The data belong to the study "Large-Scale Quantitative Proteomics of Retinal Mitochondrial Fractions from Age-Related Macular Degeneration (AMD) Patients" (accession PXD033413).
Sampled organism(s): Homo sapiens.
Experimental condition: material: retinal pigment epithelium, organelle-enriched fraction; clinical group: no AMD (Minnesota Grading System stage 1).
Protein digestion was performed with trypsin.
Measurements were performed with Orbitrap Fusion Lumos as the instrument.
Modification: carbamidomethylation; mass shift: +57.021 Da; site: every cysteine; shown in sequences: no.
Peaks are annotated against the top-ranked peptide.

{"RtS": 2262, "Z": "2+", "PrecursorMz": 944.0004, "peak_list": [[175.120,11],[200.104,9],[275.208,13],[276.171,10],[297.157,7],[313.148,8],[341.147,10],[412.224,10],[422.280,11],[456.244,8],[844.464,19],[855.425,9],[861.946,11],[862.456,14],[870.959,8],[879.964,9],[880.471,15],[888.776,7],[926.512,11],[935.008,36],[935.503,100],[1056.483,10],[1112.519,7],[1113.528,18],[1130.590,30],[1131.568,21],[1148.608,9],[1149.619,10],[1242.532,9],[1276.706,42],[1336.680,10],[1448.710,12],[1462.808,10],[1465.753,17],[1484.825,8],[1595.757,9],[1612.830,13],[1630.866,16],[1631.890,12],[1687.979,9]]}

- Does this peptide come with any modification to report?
  The answer is no.

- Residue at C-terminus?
  Lysine (K).

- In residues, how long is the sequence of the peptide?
  It contains 17 residues.

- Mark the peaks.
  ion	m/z
parent-NH3^2	935.503
y10	1276.706
parent-H2O^2	935.008
y15^2	844.464
b14	1465.753
y14	1630.866
y16^2 iso1	880.471
b16-NH3^2	862.456
b15	1612.830
y2	275.208
b14-NH3	1448.710
y3	422.280
b16-H2O^2	861.946
internal-FK	276.171
b13	1336.680
y12	1462.808
b2	200.104
y16^2	879.964
b15-NH3	1595.757
b16^2	870.959
internal-AGPA	297.157

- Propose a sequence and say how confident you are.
    QAGPASVPLRTEEEFKK, 99%